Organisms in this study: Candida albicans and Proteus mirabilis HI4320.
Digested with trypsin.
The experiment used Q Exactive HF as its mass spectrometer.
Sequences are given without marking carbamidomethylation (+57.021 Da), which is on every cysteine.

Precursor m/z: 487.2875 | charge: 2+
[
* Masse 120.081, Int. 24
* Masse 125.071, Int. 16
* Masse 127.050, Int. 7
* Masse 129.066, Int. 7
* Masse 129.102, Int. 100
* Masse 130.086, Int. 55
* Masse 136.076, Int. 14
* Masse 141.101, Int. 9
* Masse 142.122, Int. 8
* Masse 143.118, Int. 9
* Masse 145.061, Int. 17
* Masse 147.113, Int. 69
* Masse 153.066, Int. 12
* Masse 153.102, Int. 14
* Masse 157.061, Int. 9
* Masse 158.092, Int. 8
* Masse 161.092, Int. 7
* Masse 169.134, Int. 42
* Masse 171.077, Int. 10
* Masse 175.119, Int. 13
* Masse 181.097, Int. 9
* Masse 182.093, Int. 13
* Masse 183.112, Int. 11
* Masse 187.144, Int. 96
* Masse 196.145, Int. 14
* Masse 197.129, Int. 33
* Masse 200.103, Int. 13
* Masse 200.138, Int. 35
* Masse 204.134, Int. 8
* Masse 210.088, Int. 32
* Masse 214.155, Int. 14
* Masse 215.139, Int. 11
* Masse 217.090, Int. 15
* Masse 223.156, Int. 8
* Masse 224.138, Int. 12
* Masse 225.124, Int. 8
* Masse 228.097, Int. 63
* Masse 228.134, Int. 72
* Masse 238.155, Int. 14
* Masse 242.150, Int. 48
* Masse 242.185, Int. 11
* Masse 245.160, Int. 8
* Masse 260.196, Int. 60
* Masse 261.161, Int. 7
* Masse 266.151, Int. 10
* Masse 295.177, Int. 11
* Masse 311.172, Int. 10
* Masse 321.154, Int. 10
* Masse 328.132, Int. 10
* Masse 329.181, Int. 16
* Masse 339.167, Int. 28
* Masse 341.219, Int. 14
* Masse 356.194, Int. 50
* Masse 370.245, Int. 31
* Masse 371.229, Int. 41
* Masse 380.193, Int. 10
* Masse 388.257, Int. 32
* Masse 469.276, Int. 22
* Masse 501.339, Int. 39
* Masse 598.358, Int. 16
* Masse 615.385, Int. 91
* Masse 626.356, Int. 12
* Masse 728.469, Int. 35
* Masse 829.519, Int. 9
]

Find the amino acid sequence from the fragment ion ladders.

Converting the precursor at m/z 487.2875 (2+) to neutral mass gives 972.560 Da.

Stepping through the y ions from the C-terminus, beginning from water plus a proton (19.018):
y1 147.113: +128.095 = K
y2 260.196: +113.083 = L/I
y3 388.257: +128.061 = Q
y4 501.339: +113.082 = L/I
y5 615.385: +114.046 = N
y6 728.469: +113.084 = L/I
y7 829.519: +101.050 = T
The last y ion falls 144.05 short of MH+, which corresponds to a gap, perhaps G + S

Result: [144.05]TLNLQLK, incomplete where a mass is shown. L is written for L/I.

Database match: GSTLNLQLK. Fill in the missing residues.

The gap of 144.05 is GS, calculated 144.053.
Its calculated mass is 972.560 Da, and the precursor gives 972.560.

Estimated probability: 99%
Fragment annotation:
b2-H2O 127.050
y1-H2O 129.102
y1-NH3 130.086
b2 145.061
y1 147.113
b3-H2O 228.097
y2-H2O 242.185
y2 260.196
int(TLN-H2O) 311.172
int(TLN) 329.181
int(LNL) 341.219
int(NLQ) 356.194
y3-H2O 370.245
y3-NH3 371.229
y3 388.257
int(LNLQ) 469.276
y4 501.339
y5-NH3 598.358
y5 615.385
y6 728.469
y7 829.519